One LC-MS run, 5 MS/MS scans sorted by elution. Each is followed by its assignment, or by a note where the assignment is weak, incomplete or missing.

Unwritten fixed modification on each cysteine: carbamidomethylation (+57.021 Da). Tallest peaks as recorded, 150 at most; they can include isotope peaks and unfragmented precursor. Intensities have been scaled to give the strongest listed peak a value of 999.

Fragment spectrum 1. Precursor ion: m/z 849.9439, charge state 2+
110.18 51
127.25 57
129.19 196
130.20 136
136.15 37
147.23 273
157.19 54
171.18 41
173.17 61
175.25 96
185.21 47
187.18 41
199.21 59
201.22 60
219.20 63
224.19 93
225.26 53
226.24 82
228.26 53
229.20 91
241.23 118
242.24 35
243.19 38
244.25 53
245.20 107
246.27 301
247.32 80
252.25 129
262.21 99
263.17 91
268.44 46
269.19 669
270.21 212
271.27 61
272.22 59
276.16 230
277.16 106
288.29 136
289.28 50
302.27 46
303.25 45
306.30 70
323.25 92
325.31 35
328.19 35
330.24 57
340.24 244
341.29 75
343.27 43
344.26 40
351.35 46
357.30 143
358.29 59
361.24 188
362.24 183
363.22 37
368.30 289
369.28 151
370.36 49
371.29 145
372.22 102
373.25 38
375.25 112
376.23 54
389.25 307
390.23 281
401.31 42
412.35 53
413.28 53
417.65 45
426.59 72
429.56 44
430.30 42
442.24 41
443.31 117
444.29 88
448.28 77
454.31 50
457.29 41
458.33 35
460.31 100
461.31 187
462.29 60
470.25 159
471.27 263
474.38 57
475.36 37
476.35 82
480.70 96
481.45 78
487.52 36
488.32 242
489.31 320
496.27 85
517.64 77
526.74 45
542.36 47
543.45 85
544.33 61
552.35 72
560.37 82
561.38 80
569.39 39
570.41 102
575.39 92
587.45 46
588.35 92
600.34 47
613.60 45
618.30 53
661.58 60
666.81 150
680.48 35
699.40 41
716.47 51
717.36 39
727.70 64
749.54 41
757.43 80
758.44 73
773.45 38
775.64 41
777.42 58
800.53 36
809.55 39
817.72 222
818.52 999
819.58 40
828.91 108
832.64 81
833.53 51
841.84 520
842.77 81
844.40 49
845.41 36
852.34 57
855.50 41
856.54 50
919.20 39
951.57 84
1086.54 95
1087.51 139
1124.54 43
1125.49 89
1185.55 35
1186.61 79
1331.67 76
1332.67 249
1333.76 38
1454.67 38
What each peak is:
y1: 147.23
y2: 246.27
y3: 375.25
y4: 474.38
y5: 575.39
b2: 269.19
b3: 368.30
b5: 552.35
b6: 699.40
b7: 855.50
b10: 1124.54
y1-H2O: 129.19
y2-H2O: 228.26
y2-NH3: 229.20
y3-H2O: 357.30
b2-NH3: 252.25
b3-NH3: 351.35
b4-NH3: 448.28
a1: 127.25
a2: 241.23
a3: 340.24
p-NH3++: 841.84
Candidate peptides:
* [Delta:H(2)C(2)]-QNVPSFRPGDTVEVK (0.90)
Calculated monoisotopic mass: 1697.8737 Da | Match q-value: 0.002 | Observed mass: 1697.873 Da

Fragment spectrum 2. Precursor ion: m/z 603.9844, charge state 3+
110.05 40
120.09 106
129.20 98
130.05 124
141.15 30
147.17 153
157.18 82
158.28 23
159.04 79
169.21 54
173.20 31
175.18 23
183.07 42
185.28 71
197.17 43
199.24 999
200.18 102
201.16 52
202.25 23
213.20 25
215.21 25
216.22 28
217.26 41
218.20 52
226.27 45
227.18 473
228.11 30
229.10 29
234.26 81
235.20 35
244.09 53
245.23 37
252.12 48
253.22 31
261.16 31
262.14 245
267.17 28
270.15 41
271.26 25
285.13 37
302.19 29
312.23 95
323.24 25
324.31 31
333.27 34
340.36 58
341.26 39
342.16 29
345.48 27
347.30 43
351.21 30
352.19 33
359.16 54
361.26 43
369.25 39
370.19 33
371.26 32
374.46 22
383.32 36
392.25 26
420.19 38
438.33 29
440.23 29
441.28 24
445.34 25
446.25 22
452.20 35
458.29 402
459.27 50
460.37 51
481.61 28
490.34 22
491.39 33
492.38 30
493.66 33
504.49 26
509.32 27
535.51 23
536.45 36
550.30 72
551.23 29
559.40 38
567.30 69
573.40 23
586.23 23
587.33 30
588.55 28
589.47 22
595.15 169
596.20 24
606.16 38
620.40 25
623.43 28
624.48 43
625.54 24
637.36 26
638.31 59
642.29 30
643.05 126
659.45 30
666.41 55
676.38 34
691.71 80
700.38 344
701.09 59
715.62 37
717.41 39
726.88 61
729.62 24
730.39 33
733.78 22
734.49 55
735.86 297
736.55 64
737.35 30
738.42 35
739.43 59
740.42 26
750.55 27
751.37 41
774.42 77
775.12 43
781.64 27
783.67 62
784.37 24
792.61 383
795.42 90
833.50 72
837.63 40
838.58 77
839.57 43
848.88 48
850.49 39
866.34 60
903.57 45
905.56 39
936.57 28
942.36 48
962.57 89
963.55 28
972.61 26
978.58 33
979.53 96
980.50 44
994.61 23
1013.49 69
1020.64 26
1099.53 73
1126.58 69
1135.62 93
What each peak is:
y1: 147.17
y2: 262.14
y3: 361.26
y4: 458.29
y6: 734.49
y7: 833.50
y8: 962.57
y9: 1099.53
y11++: 643.05
y12++: 700.38
y13++: 735.86
y14++: 792.61
b2: 227.18
b3: 340.36
y1-H2O: 129.20
y1-NH3: 130.05
a2: 199.24
a3: 312.23
imm(H): 110.05
imm(F): 120.09
y4 M+1: 459.27
y8 M+1: 963.55
Candidate peptides:
* LLLAN[Deamidated]GQHEVEFPVDK (0.90)
* LLLANGQ[Deamidated]HEVEFPVDK (0.05)
The fragments leave the site open.
Calculated monoisotopic mass: 1808.9309 Da | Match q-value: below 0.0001 | Observed mass: 1808.931 Da

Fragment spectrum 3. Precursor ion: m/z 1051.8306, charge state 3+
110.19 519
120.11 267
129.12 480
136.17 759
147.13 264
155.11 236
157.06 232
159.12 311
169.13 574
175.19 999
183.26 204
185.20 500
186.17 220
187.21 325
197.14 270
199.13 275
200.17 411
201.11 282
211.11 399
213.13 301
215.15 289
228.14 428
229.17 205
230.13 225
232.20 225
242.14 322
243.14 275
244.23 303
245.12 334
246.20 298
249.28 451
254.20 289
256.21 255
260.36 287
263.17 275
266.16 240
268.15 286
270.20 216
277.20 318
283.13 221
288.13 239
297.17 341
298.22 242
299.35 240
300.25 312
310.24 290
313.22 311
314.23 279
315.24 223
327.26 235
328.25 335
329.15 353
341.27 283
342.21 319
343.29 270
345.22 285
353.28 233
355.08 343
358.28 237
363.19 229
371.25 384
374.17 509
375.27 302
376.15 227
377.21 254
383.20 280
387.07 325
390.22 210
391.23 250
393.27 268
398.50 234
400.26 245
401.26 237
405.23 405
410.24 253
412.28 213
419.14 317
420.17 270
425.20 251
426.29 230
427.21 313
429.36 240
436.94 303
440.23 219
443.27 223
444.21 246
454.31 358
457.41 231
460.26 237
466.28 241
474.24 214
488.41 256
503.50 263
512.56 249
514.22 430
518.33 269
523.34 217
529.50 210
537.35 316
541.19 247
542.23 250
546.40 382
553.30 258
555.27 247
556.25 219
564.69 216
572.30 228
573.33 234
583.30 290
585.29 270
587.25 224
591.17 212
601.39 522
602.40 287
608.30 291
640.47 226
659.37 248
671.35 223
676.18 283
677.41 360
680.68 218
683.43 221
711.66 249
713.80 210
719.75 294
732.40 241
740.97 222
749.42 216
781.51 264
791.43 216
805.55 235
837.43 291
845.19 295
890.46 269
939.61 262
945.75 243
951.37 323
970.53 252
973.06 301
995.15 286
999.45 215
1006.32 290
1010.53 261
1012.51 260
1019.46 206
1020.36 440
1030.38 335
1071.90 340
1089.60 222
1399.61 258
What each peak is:
y1: 175.19
y2: 288.13
y3: 419.14
y12: 1399.61
b2: 277.20
b3: 405.23
b4: 518.33
b6: 749.42
b8: 1006.32
b17++: 1020.36
a2: 249.28
a3: 377.21
imm(H): 110.19
imm(Y): 136.17
Candidate peptides:
* YLQLCAEQNM[Oxidation]QVCVPSTPAQVYHMLR as its M+1 isotope (0.45)
* other (0.55)
Observed mass: 3152.470 Da (M+1 peak)

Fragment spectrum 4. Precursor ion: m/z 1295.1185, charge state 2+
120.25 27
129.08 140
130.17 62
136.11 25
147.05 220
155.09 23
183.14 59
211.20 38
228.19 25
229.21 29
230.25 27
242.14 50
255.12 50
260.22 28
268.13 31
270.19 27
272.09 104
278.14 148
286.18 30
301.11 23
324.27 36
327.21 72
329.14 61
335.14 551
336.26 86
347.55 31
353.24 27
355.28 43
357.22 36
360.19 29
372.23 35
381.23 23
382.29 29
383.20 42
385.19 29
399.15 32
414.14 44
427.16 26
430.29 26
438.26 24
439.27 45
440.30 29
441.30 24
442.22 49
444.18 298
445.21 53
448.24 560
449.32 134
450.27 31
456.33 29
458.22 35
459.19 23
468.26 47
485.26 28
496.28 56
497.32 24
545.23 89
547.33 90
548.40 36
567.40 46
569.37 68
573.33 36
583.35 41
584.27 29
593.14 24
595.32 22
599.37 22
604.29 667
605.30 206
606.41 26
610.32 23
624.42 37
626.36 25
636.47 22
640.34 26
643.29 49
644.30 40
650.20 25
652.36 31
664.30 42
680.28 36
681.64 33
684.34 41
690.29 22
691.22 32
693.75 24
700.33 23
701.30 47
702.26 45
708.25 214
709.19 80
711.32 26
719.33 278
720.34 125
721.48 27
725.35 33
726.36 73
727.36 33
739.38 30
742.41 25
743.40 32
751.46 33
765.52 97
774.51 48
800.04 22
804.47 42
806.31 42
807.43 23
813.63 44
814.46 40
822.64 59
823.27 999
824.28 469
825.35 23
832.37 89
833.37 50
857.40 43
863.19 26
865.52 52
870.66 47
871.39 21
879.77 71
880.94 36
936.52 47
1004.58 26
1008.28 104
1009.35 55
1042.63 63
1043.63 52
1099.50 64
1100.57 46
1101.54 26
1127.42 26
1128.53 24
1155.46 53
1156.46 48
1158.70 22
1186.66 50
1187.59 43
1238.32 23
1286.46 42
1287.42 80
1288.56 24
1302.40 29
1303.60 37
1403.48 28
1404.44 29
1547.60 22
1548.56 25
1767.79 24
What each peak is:
y1: 147.05
y2: 278.14
y3: 335.14
y4: 448.24
y5: 547.33
y6: 604.29
y7: 719.33
y8: 832.37
y10: 1042.63
y11: 1099.50
y12: 1186.66
b2: 272.09
b3: 329.14
b4: 444.18
b5: 545.23
b6: 708.25
b7: 823.27
b9: 1008.28
b10: 1155.46
b11: 1302.40
b12: 1403.48
b14: 1547.60
y1-H2O: 129.08
y7-H2O: 701.30
b2-NH3: 255.12
b4-NH3: 427.16
b6-H2O: 690.29
b6-NH3: 691.22
b7-NH3: 806.31
b8-NH3: 863.19
b14-H2O++: 765.52
a3: 301.11
a6: 680.28
a10: 1127.42
imm(Y): 136.11
b4 M+1: 445.21
y4 M+1: 449.32
y5 M+1: 548.40
y6 M+1: 605.30
b6 M+1: 709.19
y7 M+1: 720.34
b7-NH3 M+1: 807.43
b7 M+1: 824.28
y8 M+1: 833.37
b9 M+1: 1009.35
y10 M+1: 1043.63
y11 M+1: 1100.57
b10 M+1: 1156.46
y12 M+1: 1187.59
b12 M+1: 1404.44
b14 M+1: 1548.56
Candidate peptides:
* DRGDTYN[Deamidated]GQFFTSGPLIDGVLGMK (0.98)
Calculated monoisotopic mass: 2588.2217 Da | Observed mass: 2588.222 Da

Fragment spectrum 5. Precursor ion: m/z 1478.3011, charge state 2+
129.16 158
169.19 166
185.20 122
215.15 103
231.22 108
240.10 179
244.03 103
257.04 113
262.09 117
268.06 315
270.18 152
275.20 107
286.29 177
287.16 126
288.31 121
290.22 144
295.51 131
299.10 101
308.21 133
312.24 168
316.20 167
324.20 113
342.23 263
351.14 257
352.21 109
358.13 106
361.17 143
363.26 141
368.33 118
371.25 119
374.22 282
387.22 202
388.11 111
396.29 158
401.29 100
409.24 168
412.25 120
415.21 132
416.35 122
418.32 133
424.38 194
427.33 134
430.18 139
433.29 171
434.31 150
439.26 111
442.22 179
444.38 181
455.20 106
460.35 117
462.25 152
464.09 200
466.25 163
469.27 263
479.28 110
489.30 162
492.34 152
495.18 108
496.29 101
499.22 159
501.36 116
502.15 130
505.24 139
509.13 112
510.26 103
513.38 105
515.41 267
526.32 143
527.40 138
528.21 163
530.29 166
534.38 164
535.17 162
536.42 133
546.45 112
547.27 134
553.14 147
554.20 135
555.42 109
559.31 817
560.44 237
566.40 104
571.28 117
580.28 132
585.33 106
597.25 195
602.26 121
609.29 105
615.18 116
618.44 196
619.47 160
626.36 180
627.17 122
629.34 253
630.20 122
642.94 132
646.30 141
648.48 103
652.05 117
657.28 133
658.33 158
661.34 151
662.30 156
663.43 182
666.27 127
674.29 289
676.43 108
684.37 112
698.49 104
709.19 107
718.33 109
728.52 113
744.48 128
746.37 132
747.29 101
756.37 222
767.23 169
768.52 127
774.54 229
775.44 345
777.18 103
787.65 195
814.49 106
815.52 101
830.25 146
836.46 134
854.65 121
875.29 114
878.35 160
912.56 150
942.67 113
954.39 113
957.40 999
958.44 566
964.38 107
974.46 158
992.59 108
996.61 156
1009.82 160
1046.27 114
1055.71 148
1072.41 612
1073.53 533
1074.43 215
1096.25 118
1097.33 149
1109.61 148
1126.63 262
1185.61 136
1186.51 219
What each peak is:
y3: 374.22
y4: 502.15
y5: 559.31
y6: 674.29
y9: 957.40
y10: 1072.41
y11: 1185.61
b2: 185.20
b3: 286.29
b4: 433.29
b6: 547.27
b7: 646.30
b8: 774.54
b12: 1126.63
b3-H2O: 268.06
b4-H2O: 415.21
b8-H2O: 756.37
b12-NH3: 1109.61
a5: 462.25
a8: 746.37
y5 M+1: 560.44
y9 M+1: 958.44
Candidate peptides:
* IATFGGVQPAALAELTEVLN[Deamidated]GLLDGQNLK as its M+2 isotope (0.90)
Calculated monoisotopic mass: 2952.5808 Da | Observed mass: 2954.588 Da (M+2 peak)

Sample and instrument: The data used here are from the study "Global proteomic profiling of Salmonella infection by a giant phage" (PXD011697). In terms of species, the sample is from Salmonella phage SPN3US. The sample: material: cells; medium: M9CA medium with glucose. Protease: trypsin. Data acquired on Orbitrap Fusion Lumos. The fragment scans are low resolution (about ±0.5 m/z).